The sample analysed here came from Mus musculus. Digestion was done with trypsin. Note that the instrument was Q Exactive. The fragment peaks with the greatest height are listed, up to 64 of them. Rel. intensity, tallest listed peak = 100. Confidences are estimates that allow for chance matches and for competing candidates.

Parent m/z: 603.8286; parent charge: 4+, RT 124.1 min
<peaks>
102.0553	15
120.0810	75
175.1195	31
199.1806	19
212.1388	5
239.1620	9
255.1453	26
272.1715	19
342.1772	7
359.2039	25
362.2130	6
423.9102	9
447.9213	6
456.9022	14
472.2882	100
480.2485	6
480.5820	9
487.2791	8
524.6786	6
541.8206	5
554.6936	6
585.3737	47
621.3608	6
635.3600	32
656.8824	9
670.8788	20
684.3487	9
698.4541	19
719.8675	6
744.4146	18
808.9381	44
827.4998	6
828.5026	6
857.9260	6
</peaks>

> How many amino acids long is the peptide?
A total of 18 residues.

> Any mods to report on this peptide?
Yes. Modification list: an iTRAQ 4-plex tag on the N-terminus, an iTRAQ 4-plex tag on K4 and phosphorylation on S7.

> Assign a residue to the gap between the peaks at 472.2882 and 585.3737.
They sit 113.0855 apart, and that matches leucine or isoleucine (L/I) (residue mass 113.0841).

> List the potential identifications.
1) [iTRAQ4plex]-ELEK[iTRAQ4plex]RAS[Phospho]GQAFELILSPR - 0.99

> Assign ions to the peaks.
y4 at 472.29 | immonium F at 120.08 | y5 at 585.37 | b12-H3PO4 2+ at 808.94 | b9-H3PO4 2+ at 635.36 | y1 at 175.12 | y2-NH3 at 255.15 | y3 at 359.20 | b10-H3PO4 2+ at 670.88 | y6 at 698.45 | y2 at 272.17 | b11-H3PO4 2+ at 744.41 | immonium E at 102.06 | b9 2+ at 684.35 | b10 3+ isotope at 480.58 | y3-NH3 at 342.18 | b12 2+ at 857.93 | y7 isotope at 828.50 | b10 3+ at 480.25 | y7 at 827.50 | b10 2+ at 719.87

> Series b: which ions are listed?
b9, b10 and b12.

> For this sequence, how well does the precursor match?
A theoretical m/z of 603.8277 puts the error at +1.5 ppm.

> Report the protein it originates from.
Stathmin (Stmn1, P54227), residues 10 to 27.

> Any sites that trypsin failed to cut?
No cut occurred after K4 and R5, so the count is 2.